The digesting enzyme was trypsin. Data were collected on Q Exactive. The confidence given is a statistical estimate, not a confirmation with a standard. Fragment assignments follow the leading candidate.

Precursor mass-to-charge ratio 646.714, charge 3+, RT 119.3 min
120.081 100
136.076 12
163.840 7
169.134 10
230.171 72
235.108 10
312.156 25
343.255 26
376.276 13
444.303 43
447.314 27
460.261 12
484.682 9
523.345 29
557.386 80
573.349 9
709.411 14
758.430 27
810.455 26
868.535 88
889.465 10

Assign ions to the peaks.
523.345,y2 +K(tmt)F
709.411,y4 +AD
810.455,y5 +T
343.255,b1 +(tmt)-I
444.303,b2 +T
557.386,b3 +L
868.535,b6 +PVD
312.156,internal PVD
120.081,F immonium
230.171,whole tag

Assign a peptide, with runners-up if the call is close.
(tmt)-ITLPVDFITADK(tmt)F
Certainty: 99%

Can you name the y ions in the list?
y2, y4 and y5.

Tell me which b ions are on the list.
b1, b2, b3 and b6.

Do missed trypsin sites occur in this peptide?
1 in total, after K12.